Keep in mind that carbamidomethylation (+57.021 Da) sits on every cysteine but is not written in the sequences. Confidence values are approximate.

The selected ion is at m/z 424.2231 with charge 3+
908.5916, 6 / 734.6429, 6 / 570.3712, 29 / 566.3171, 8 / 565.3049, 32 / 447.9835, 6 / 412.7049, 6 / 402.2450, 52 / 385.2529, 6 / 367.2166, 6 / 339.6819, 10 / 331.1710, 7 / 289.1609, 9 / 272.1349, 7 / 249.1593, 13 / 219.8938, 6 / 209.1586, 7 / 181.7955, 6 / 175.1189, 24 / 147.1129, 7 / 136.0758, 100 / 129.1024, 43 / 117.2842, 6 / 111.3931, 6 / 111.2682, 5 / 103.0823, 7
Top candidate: KKGDNYYLNR
How sure: high
Other contenders: -
PTMs: none
Formula: C56H87N17O17
Explained intensity: 64%
Cleavages seen: 5 of 9
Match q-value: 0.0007
Observed mass: 1269.647 Da
Stretches of unproven order: G3-Y6
Matched peaks:
175.1189 y1
289.1609 y2
402.2450 y3
565.3049 y4
129.1024 b2^2
272.1349 y2-NH3
136.0758 immonium Y

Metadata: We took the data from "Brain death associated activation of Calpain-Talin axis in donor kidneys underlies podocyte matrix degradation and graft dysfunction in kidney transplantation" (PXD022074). This sample is of Homo sapiens origin. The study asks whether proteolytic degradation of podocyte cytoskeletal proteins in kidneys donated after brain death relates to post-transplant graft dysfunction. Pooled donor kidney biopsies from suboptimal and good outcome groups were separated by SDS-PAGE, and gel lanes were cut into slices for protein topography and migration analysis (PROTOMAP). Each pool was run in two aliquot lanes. Sample conditions: run type: fraction series; material: kidney cortex biopsy, pooled; fraction: gel slice 15. Proteolytic enzyme: trypsin. Spectra were acquired on Q Exactive HF.